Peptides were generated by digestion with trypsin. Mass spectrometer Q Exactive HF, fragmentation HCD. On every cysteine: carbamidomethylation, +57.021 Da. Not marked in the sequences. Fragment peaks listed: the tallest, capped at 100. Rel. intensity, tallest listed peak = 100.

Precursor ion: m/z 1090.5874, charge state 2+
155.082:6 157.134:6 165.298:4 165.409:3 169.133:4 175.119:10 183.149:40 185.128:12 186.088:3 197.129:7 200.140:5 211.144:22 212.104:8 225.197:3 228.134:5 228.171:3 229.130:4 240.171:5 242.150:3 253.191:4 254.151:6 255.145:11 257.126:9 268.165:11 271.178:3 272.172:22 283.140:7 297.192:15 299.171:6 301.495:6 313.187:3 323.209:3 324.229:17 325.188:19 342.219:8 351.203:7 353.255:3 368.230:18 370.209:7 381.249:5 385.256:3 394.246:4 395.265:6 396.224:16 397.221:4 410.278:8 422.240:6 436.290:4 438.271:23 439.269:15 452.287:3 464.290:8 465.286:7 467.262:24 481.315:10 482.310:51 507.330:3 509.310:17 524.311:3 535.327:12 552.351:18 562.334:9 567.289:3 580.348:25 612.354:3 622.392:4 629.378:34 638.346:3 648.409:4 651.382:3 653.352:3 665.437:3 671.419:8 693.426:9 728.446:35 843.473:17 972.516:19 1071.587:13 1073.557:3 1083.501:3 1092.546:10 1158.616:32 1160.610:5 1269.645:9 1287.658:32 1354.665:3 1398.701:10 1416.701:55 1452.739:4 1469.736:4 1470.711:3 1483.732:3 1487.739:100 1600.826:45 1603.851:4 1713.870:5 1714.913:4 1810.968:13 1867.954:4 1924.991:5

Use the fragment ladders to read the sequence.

Since the precursor at m/z 1090.5874 has charge 2+, its neutral mass is 2179.160 Da.

y ladder, read from the C-terminal end, beginning with water plus a proton (19.018):
y1 175.119: +156.101 = R
y2 272.172: +97.053 = P
y3 385.256: +113.084 = L/I
y4 482.310: +97.054 = P
y5 629.378: +147.068 = F
y6 728.446: +99.068 = V
y7 843.473: +115.027 = D
y8 972.516: +129.043 = E
y9 1071.587: +99.071 = V
y10 1158.616: +87.029 = S
y11 1287.658: +129.042 = E
y12 1416.701: +129.043 = E
y13 1487.739: +71.038 = A
y14 1600.826: +113.087 = L/I
y16 1810.968: +210.142 = tentatively L/I + P, order unknown
y(n) 1924.991: +114.023 = a mass that would fit N, or G + G
From the final y ion to the full peptide (MH+): 255.18 = tentatively R + V, order unknown

b ions in order from the N-terminus, measured from a proton (1.007):
b2 185.128: +184.121 = tentatively A + L/I, order unknown
b(n) 313.187: +128.059 = tentatively Q, or A + G, order unknown
b(n) 370.209: +57.022 = G
b(n) 467.262: +97.053 = P
b(n) 580.348: +113.086 = L/I
b(n) 693.426: +113.078 = L/I

Joining the ladders at b 185.128 and y 1924.991: 71.06 = A
Joining the ladders at b 313.187 and y 1924.991: 57.00 = G

Putting the steps together: [184.121]AGGPLLAEESVEDVFPLPR. This is not a full sequence. Read L as L or I.

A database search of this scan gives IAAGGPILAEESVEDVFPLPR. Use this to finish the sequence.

IA weighs 184.121, for the gap of 184.121.
The peptide's calculated mass is 2179.152 Da.

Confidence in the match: secure, 99%
Interpreted peaks: 155.082 (internal GP) | 157.134 (a2+) | 175.119 (y1+) | 183.149 (internal PI-CO) | 185.128 (b2+) | 186.088 (internal AGG) | 211.144 (internal PI) | 212.104 (internal GGP) | 228.171 (a3+) | 255.145 (y2-NH3+) | 257.126 (internal AAGG) | 268.165 (internal GPI) | 272.172 (y2+) | 283.140 (internal AGGP) | 313.187 (b4+) | 324.229 (internal PIL) | 325.188 (internal GGPI) | 368.230 (y3-NH3+) | 370.209 (b5+) | 381.249 (internal GPIL) | 385.256 (y3+) | 395.265 (internal PILA) | 439.269 (a6+) | 465.286 (y4-NH3+) | 467.262 (b6+) | 482.310 (y4+) | 524.311 (internal PILAE) | 552.351 (a7+) | 562.334 (b7-H2O+) | 580.348 (b7+) | 612.354 (y5-NH3+) | 629.378 (y5+) | 653.352 (internal PILAEE) | 665.437 (a8+) | 693.426 (b8+) | 728.446 (y6+) | 843.473 (y7+) | 972.516 (y8+) | 1071.587 (y9+) | 1158.616 (y10+) | 1269.645 (y11-H2O+) | 1287.658 (y11+) | 1398.701 (y12-H2O+) | 1416.701 (y12+) | 1469.736 (y13-H2O+) | 1470.711 (y13-NH3+) | 1487.739 (y13+) | 1600.826 (y14+) | 1810.968 (y16+) | 1924.991 (y18+)